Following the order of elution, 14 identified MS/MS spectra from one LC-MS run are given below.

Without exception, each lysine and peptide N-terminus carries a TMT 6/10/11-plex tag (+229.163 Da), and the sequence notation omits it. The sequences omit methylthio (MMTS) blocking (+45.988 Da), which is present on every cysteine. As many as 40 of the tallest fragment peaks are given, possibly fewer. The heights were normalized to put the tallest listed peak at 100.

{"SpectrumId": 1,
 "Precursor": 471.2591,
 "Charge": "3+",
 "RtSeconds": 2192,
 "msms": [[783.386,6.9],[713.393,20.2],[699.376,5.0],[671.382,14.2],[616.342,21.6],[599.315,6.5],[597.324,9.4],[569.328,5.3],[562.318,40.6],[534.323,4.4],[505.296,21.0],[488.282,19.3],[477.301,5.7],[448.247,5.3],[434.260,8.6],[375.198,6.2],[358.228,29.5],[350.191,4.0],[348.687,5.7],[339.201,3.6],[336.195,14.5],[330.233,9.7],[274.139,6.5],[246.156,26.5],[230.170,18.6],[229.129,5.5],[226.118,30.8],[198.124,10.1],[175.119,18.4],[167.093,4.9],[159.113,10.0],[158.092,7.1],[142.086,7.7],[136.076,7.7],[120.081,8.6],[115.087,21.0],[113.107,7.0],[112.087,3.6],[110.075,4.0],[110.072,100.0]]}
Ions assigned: 110.07 imm. H; 562.32 b3+; 226.12 int(PQ); 358.23 b1+; 246.16 y2+; 616.34 y5+; 505.30 b2+; 713.39 y6+; 488.28 y4+; 230.17 intact tag; 175.12 y1+; 671.38 a4+; 198.12 int(PQ-CO); 330.23 a1+; 120.08 imm. F; 158.09 y1-NH3+; 599.32 y5-NH3+; 375.20 y3+; 348.69 y6-NH3++; 477.30 a2+; 229.13 y2-NH3+; 699.38 b4+; 534.32 a3+; 350.19 b4++; 112.09 imm. R-NH3; 339.20 int(PQI)
Ranked matches:
  QFGHPQIEAR: very high
Residues whose order the peaks leave open: none

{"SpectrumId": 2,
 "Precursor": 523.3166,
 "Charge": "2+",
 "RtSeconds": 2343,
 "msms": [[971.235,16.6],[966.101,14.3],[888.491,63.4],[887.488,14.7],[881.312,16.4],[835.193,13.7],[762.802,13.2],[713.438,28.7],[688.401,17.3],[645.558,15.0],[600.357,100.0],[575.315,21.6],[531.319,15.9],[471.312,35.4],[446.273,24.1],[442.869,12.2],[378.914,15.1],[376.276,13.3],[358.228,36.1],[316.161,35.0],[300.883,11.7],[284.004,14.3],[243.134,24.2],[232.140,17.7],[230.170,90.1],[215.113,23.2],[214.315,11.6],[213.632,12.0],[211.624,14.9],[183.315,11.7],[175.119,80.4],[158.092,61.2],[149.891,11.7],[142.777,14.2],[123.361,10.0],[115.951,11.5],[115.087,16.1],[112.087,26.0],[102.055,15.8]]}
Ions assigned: 600.36 b3+; 230.17 intact tag; 175.12 y1+; 158.09 y1-NH3+; 358.23 b1+; 471.31 b2+; 316.16 y3-NH3+; 713.44 b4+; 112.09 imm. R-NH3; 243.13 int(LE); 446.27 y4+; 215.11 y2-NH3+; 575.32 y5+; 232.14 y2+; 688.40 y6+; 102.06 imm. E
Ranked matches:
  QLEITGR: very high
Residues whose order the peaks leave open: none

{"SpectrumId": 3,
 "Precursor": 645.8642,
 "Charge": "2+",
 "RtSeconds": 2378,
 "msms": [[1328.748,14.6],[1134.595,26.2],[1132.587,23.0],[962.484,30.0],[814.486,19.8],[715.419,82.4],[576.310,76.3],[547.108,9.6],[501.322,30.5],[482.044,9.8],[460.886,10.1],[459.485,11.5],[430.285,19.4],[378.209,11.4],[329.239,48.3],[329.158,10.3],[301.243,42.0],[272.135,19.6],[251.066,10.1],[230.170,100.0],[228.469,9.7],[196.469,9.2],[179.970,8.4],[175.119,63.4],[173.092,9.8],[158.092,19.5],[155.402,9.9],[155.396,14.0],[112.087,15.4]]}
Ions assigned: 230.17 intact tag; 715.42 b5+; 576.31 y5+; 175.12 y1+; 329.24 b1+; 301.24 a1+; 501.32 b3+; 962.48 y9+; 814.49 b6+; 272.14 y2-NH3+; 158.09 y1-NH3+; 430.29 b2+; 112.09 imm. R-NH3; 173.09 int(TA)
Ranked matches:
  VTAVDVSTNR: very high
Residues whose order the peaks leave open: V4-D5, S7-N9

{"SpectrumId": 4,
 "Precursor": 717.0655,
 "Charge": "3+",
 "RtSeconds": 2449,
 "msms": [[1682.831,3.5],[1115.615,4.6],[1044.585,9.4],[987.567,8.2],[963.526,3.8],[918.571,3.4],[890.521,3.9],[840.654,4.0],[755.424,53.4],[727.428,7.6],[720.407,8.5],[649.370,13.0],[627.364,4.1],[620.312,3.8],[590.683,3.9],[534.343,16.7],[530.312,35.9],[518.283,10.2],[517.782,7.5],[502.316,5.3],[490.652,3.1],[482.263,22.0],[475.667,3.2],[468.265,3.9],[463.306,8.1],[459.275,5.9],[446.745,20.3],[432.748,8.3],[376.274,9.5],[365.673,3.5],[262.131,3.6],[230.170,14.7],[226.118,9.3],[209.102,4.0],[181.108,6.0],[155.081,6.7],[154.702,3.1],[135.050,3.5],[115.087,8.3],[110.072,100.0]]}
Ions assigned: 110.07 imm. H; 755.42 b6+; 530.31 b4+; 482.26 b8++; 446.75 b7++; 534.34 y3+; 230.17 intact tag; 649.37 y4+; 376.27 y1+; 1044.59 y9+; 226.12 int(PQ); 720.41 y5+; 987.57 y8+; 463.31 y2+; 727.43 a6+; 517.78 b9++; 155.08 int(GP); 181.11 int(HA-CO); 459.28 b3+; 502.32 a4+; 1115.62 y10+; 627.36 b5+; 209.10 int(HA); 890.52 y7+; 963.53 b8+
Ranked matches:
  ATGAPQHAAAGPGLADASK: very high
Residues whose order the peaks leave open: A1-G3, G13-L14

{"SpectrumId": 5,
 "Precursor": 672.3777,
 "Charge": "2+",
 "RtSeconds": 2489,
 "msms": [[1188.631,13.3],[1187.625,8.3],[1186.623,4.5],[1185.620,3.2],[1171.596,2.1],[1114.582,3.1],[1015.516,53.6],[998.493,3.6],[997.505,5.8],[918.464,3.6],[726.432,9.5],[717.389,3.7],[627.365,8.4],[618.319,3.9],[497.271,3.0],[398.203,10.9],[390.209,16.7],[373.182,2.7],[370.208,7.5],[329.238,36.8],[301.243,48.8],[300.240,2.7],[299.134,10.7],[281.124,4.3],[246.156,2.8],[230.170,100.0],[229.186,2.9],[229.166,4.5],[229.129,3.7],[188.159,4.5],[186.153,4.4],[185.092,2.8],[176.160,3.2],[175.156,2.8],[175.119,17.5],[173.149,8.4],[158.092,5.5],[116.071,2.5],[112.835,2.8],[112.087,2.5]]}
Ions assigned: 230.17 intact tag; 1015.52 y10+; 301.24 a1+; 329.24 b1+; 175.12 y1+; 390.21 y4+; 398.20 int(PSNV); 299.13 int(PSN); 726.43 b5+; 627.37 b4+; 997.51 y10-H2O+; 158.09 y1-NH3+; 281.12 int(PSN-H2O); 618.32 y6+; 229.13 y2-NH3+; 717.39 y7+; 918.46 y9+; 998.49 y10-NH3+; 497.27 int(PSNVV); 185.09 int(PS); 246.16 y2+; 373.18 y4-NH3+; 112.09 imm. R-NH3
Ranked matches:
  VPSNVVEGSAR: very high
Residues whose order the peaks leave open: S3-N4, V6-E7, G8-S9

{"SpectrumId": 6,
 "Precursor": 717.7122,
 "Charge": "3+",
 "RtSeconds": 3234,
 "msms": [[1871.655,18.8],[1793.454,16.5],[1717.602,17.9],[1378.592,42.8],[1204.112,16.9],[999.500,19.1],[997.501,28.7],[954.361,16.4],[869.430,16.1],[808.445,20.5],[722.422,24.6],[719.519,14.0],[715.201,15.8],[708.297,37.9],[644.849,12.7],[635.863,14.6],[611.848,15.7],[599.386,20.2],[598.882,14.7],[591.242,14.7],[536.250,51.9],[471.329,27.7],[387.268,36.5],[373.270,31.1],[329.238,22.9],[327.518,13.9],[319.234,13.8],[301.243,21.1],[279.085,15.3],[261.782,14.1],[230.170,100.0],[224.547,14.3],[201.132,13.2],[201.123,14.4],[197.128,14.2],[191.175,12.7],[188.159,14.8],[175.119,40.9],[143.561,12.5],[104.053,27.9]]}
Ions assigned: 230.17 intact tag; 536.25 y4+; 1378.59 y12+; 175.12 y1+; 708.30 y6+; 387.27 b3++; 104.05 imm. M; 722.42 b9++; 329.24 b1+; 301.24 a1+; 808.45 b11++; 599.39 b7++; 954.36 y8+
Ranked matches:
  VSKPVVEMDGDEMTR: high
Residues whose order the peaks leave open: S2-K3, P4-E7, M8-D9, G10-D11, E12-T14

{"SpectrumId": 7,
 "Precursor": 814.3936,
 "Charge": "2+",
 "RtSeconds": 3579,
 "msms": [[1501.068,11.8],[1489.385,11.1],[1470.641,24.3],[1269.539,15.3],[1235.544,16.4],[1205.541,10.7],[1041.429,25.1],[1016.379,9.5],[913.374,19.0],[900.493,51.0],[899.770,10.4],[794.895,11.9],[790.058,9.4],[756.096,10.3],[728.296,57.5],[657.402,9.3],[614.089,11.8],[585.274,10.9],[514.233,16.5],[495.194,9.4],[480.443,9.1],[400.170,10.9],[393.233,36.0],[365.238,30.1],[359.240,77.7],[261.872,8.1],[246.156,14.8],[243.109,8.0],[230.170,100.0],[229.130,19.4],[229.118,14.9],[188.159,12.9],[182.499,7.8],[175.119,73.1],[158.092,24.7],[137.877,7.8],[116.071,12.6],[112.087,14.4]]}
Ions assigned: 230.17 intact tag; 359.24 y3+; 175.12 y1+; 728.30 b4+; 900.49 y9+; 393.23 b1+; 365.24 a1+; 1041.43 b8+; 158.09 y1-NH3+; 229.13 y2-NH3+; 913.37 b7+; 514.23 a2+; 1235.54 y12+; 1269.54 b10+; 229.12 int(LD); 246.16 y2+; 112.09 imm. R-NH3; 585.27 a3+; 243.11 int(GGQ)
Ranked matches:
  YCADAGGQLDLAR: very high
Residues whose order the peaks leave open: C2-D4, A5-G7, L9-D10

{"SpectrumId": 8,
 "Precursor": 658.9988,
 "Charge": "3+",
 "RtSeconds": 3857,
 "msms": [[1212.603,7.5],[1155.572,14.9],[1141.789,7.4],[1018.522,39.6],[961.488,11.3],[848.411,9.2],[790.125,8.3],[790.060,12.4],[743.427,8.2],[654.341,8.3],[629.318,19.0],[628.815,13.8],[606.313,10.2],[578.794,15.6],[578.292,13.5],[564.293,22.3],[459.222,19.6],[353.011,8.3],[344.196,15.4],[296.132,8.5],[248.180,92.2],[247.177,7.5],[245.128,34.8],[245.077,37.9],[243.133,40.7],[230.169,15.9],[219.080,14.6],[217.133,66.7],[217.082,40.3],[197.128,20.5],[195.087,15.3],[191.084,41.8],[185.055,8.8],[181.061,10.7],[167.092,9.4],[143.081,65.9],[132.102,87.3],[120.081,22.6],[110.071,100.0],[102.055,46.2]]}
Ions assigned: 110.07 imm. H; 132.10 y1+; 102.06 imm. E; 243.13 y2-H2O+; 1018.52 b9+; 120.08 imm. F; 564.29 y10++; 459.22 int(PFVD); 629.32 b11++ 13C; 230.17 intact tag; 578.79 b10++ 13C; 344.20 int(PFV); 1155.57 b10+; 628.82 b11++; 578.29 b10++; 961.49 b8+; 848.41 b7+
Ranked matches:
  SMAASGNLGHTPFVDEL: high
Residues whose order the peaks leave open: S1-N7, P12-E16

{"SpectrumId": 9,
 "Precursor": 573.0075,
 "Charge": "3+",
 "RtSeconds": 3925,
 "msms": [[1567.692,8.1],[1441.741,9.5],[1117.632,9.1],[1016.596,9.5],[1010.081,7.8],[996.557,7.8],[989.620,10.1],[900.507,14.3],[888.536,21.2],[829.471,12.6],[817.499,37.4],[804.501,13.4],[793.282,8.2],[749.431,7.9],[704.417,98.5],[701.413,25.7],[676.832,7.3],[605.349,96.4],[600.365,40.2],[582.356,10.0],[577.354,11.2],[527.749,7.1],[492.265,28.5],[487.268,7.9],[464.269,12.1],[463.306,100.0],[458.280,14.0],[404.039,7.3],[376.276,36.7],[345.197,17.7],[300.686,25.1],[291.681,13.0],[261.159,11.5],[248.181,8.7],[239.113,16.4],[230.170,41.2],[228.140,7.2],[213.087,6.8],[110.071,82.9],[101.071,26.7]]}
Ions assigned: 463.31 y2+; 704.42 b4+; 605.35 b3+; 110.07 imm. H; 230.17 intact tag; 600.37 y3+; 817.50 b5+; 376.28 y1+; 492.27 b2+; 101.07 imm. Q; 701.41 y4+; 300.69 y3++; 888.54 b6+; 345.20 b1+; 239.11 int(TH); 900.51 y6+; 291.68 y3-H2O++; 829.47 y5+; 464.27 a2+; 261.16 int(FL); 577.35 a3+; 582.36 y3-H2O+; 1016.60 b7+; 996.56 y7-NH3+
Ranked matches:
  DFLVLAQTHSK: very high
Residues whose order the peaks leave open: none

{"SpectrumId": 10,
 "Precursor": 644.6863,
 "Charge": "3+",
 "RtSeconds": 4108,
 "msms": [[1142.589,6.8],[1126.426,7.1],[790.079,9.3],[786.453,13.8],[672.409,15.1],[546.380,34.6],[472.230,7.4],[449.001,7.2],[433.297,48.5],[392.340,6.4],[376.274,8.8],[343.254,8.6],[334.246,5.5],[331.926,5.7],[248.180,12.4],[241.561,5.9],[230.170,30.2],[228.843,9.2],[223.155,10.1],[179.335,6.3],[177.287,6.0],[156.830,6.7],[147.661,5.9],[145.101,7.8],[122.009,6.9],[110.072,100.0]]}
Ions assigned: 110.07 imm. H; 433.30 y2+; 546.38 y3+; 230.17 intact tag; 672.41 b4+; 786.45 b5+; 376.27 y1+; 343.25 b1+
Ranked matches:
  ISLENVGCASHIGK: high
Residues whose order the peaks leave open: S2-E4, V6-H11

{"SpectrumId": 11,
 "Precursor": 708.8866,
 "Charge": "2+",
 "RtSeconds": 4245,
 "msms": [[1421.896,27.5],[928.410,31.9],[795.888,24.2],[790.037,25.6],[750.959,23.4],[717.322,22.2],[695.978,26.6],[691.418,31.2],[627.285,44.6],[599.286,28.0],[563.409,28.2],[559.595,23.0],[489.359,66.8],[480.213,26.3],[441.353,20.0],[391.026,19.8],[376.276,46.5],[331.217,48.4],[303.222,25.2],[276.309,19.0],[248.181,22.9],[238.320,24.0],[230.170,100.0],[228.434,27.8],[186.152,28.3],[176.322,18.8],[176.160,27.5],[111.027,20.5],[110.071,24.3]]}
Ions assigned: 230.17 intact tag; 489.36 y2+; 331.22 b1+; 376.28 y1+; 627.29 b3+; 928.41 b6+; 691.42 y4+; 599.29 a3+; 480.21 b2+; 303.22 a1+
Ranked matches:
  TCFVSDLK: very high
Residues whose order the peaks leave open: S5-D6

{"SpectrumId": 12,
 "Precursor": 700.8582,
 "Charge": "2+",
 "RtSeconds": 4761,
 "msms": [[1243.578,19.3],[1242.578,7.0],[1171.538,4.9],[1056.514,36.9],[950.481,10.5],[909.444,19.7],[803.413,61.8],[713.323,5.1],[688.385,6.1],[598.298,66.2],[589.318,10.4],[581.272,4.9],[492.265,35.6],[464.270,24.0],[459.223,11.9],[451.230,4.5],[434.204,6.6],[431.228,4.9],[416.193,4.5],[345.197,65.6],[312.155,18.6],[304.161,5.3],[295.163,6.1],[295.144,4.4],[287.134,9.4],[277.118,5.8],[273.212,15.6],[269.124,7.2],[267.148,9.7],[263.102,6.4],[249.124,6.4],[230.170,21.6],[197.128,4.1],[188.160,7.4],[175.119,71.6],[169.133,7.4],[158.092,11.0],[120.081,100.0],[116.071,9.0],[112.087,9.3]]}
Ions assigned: 120.08 imm. F; 175.12 y1+; 598.30 y4+; 345.20 b1+; 803.41 b5+; 1056.51 y8+; 492.27 b2+; 464.27 a2+; 230.17 intact tag; 909.44 y7+; 312.16 int(PVD); 459.22 int(FPVD); 158.09 y1-NH3+; 950.48 b6+; 589.32 b3+; 267.15 int(FF-CO); 287.13 y2-NH3+; 112.09 imm. R-NH3; 169.13 int(PV-CO); 434.20 y3-NH3+; 263.10 int(DF); 249.12 int(FE-CO); 688.39 b4+; 277.12 int(FE); 304.16 y2+; 713.32 y5+; 581.27 y4-NH3+; 451.23 y3+; 295.14 int(FF); 197.13 int(PV)
Ranked matches:
  DFPVDFFER: very high
Residues whose order the peaks leave open: none

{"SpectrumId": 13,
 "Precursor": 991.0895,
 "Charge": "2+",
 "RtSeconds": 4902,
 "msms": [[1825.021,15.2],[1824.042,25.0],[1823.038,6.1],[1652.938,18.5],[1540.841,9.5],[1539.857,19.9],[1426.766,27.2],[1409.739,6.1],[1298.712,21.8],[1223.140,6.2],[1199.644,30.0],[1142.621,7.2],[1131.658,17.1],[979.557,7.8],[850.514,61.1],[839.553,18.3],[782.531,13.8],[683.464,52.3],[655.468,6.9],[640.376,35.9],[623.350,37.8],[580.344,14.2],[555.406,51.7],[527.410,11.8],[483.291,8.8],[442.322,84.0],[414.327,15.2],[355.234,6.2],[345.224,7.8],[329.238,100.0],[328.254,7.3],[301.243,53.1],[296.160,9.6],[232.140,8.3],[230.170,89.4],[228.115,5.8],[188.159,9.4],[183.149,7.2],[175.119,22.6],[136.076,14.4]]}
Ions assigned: 329.24 b1+; 230.17 intact tag; 442.32 b2+; 850.51 y8+; 301.24 a1+; 683.46 b4+; 555.41 b3+; 623.35 y6-NH3+; 640.38 y6+; 1199.64 y11+; 1426.77 y13+; 175.12 y1+; 1298.71 y12+; 1539.86 y14+; 1652.94 y15+; 839.55 b6+; 1131.66 b8+; 414.33 a2+; 136.08 imm. Y; 782.53 b5+; 527.41 a3+; 296.16 int(PPT); 232.14 y2+; 979.56 y9+; 345.22 y3+; 1142.62 y10+; 655.47 a4+; 355.23 int(LIQ); 1409.74 y13-NH3+
Ranked matches:
  VLIQVGYEPLPPTIGR: very high
Residues whose order the peaks leave open: P9-L10, P11-T13

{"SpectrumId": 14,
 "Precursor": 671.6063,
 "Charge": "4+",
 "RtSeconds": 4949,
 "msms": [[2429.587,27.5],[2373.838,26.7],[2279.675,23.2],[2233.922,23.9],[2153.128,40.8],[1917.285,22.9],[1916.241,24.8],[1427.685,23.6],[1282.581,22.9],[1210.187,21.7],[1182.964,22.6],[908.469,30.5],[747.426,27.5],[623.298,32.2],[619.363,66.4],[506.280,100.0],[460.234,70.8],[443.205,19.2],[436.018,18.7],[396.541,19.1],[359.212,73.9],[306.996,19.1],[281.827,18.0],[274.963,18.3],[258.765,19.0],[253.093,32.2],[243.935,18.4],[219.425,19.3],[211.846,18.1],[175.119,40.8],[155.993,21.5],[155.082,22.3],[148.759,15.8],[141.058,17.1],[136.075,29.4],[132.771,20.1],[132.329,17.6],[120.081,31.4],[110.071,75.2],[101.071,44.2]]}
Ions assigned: 506.28 b2+; 110.07 imm. H; 359.21 b1+; 460.23 y4+; 619.36 b3+; 101.07 imm. Q; 175.12 y1+; 623.30 y5+; 253.09 int(HD); 120.08 imm. F; 908.47 y8+; 136.08 imm. Y; 747.43 b4+; 155.08 int(PG); 443.21 y4-NH3+
Ranked matches:
  EFLQNLDALHDHLATIYPGMR: high
Residues whose order the peaks leave open: N5-L13, A14-I16, P18-M20

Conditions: Sample organism: Oryctolagus cuniculus. Sample details: strain: New Zealand White; material: left ventricular myocardium; tmt channels: daunorubicin-treated and saline control, 3 animals each. Proteolytic enzyme: trypsin. Mass spectrometer Q Exactive, fragmentation HCD.